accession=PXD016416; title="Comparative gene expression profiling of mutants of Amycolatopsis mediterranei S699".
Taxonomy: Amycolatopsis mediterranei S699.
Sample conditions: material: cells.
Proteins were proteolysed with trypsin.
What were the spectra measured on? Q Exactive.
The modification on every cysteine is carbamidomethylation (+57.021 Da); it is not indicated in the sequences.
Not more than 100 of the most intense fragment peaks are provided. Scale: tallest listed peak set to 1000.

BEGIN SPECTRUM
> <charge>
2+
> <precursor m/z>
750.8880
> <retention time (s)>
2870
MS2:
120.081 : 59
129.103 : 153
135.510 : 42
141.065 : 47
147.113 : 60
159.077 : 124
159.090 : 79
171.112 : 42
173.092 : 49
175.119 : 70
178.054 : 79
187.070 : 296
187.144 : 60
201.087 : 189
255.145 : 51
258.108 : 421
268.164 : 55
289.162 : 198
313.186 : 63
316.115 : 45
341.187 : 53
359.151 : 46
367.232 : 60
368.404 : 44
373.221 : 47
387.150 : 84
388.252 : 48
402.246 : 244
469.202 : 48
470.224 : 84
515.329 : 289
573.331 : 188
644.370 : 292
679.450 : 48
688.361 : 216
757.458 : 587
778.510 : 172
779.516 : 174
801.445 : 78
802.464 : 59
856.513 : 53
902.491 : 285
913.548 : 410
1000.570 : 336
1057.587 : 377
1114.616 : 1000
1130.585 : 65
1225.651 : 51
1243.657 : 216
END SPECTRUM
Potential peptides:
* ADAEGGSGVLELLNR (confidence 0.99)
Molecular formula: C62H105N19O24; Error: +2.3 ppm; Share of listed intensity explained: 68%; Cleavages seen: 13 of 14; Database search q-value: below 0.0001; Taxon: Amycolatopsis mediterranei; Neutral mass: 1499.761 Da; Order taken from the database: A1-D2
Peak assignments: {"159.08": "a2", "173.09": "internal AE-CO", "175.12": "y1", "187.07": "b2", "201.09": "internal AE", "258.11": "b3", "289.16": "y2", "316.12": "internal DAE", "387.15": "b4", "402.25": "y3", "515.33": "y4", "644.37": "y5", "757.46": "y6", "856.51": "y7", "913.55": "y8", "1000.57": "y9", "1057.59": "y10", "1114.62": "y11", "1225.65": "y12-H2O", "1243.66": "y12"}
Likely also present: IGKLPVAVPSGVEVTIDGQQIK, charge 3, m/z 750.10; its peaks: y1 147.11, b2 171.11, y3 388.25, y5 573.33, b7 679.45, y6 688.36, y7 801.45, y8 902.49